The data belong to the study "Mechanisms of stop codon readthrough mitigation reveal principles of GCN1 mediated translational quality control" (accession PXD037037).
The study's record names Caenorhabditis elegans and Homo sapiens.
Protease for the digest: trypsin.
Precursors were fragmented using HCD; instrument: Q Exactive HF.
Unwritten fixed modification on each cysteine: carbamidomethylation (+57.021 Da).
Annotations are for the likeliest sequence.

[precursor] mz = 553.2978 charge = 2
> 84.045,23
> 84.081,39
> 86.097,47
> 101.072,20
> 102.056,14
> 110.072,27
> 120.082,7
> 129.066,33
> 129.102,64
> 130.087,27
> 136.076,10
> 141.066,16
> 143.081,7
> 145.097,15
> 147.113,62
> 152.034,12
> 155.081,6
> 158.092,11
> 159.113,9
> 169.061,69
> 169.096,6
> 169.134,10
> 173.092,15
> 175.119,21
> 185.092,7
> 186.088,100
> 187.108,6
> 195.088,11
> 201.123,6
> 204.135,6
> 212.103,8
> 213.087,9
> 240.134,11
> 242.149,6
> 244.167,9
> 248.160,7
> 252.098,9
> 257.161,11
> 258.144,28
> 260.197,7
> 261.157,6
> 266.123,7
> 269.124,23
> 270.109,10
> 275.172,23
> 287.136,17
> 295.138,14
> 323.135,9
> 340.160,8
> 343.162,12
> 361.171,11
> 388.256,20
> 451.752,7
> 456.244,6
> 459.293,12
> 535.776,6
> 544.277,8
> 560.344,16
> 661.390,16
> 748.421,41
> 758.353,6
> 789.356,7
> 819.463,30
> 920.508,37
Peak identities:
84.045,imm. Q-NH3
84.081,imm. K-NH3
86.097,imm. L/I
101.072,imm. Q
129.102,y1-H2O
130.087,y1-NH3
145.097,internal TA-CO
147.113,y1
155.081,internal TA-H2O
158.092,a2
169.061,b2-NH3
173.092,internal TA
186.088,b2
242.149,internal LQ
257.161,y2-H2O
258.144,y2-NH3
269.124,b3-H2O
270.109,b3-NH3
275.172,y2
287.136,b3
340.160,b4-H2O
361.171,internal TAST
388.256,y3
451.752,y9-H2O++
459.293,y4
560.344,y5
661.390,y6
748.421,y7
819.463,y8
920.508,y9
Candidate peptides:
1. GQTASTTALQK (prob. 99%)
Modifications: none | Precursor error: +3.2 ppm | Bond coverage: 9 of 10 | Protein match: HIG1 domain-containing protein (CELE_T20D3.6, O01257) | Location: 41-51 | Species: Caenorhabditis elegans | Residues whose order the peaks leave open: G1-Q2